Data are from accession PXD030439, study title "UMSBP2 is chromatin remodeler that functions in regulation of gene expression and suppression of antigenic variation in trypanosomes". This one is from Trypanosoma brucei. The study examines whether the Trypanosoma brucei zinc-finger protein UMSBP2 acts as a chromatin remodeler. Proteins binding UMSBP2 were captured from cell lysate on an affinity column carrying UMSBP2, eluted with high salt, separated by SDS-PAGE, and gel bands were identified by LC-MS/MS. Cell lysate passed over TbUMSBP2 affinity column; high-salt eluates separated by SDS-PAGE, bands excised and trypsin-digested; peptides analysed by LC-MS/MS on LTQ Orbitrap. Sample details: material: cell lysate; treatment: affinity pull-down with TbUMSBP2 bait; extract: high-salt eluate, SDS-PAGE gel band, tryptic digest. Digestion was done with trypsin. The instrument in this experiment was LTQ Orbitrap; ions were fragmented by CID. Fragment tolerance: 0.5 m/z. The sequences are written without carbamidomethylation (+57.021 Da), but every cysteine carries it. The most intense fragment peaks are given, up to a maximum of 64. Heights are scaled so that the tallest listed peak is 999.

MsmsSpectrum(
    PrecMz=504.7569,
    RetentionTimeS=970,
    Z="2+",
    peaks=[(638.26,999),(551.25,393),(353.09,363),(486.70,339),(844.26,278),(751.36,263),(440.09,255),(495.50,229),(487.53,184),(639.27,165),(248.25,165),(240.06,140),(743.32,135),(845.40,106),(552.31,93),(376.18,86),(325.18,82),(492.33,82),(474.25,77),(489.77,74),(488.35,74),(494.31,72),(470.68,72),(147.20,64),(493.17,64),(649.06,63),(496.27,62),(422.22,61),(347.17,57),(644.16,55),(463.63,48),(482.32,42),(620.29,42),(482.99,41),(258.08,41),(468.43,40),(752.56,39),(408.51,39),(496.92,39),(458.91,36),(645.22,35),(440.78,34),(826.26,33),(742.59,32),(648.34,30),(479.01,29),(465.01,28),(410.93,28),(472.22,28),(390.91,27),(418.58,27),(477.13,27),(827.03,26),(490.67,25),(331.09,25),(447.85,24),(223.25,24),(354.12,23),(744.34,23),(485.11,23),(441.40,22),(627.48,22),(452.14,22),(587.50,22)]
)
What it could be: {"EQISGM(ox)VTK": "almost certain"}
PTMs: oxidation on M6
Chemical formula: C41H73N11O16S
Precursor mass error: +3.5 ppm
Cleavages seen: 7 of 8
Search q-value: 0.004
Organism: Trypanosoma brucei
Precursor neutral mass: 1007.499 Da
Matched peaks: 147.20 (y1); 248.25 (y2); 347.17 (y3); 494.31 (y4); 551.25 (y5); 638.26 (y6); 751.36 (y7); 376.18 (y7^2); 258.08 (b2); 620.29 (y6-H2O); 240.06 (b2-H2O); 353.09 (b3-H2O); 743.32 (b7-H2O); 440.09 (b4-H2O or y8^2); 552.31 (y5 13C); 639.27 (y6 13C); 752.56 (y7 13C)